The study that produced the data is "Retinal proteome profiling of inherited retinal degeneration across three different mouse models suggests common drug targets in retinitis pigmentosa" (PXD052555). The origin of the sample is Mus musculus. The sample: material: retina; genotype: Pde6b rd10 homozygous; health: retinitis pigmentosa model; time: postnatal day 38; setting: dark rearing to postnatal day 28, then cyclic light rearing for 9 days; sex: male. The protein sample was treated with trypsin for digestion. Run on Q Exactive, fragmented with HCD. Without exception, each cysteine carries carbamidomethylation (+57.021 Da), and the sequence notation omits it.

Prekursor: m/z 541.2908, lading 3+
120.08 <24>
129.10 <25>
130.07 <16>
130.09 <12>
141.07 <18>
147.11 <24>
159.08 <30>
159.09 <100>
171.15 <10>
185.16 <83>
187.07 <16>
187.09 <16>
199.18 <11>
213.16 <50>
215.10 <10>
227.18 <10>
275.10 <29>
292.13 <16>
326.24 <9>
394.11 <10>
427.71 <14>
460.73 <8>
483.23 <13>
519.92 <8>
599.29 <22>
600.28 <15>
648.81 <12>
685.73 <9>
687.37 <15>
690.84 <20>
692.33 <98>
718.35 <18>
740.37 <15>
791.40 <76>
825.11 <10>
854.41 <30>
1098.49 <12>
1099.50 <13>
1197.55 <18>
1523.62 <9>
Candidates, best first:
1. VLLVVDEPHTDWAK (strong)
Mods: none | Molecular formula: C75H116N18O22 | Matched intensity: 49% | Bonds covered: 6 of 13 | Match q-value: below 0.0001 | From protein: Synapsin-2 (Syn2, Q64332) | Stretches of unproven order: V1-L2, D6-E7, P8-A13
Assignments: 129.10 y1-H2O, 130.09 y1-NH3, 147.11 y1, 159.09 imm W, 185.16 a2, 199.18 int(LL-CO), 213.16 b2, 215.10 int(VD), 227.18 int(LL), 326.24 b3, 427.71 y7^2, 483.23 y8-H2O^2, 599.29 y10^2, 648.81 y11^2, 854.41 y7, 1098.49 y9, 1099.50 y9 iso1, 1197.55 y10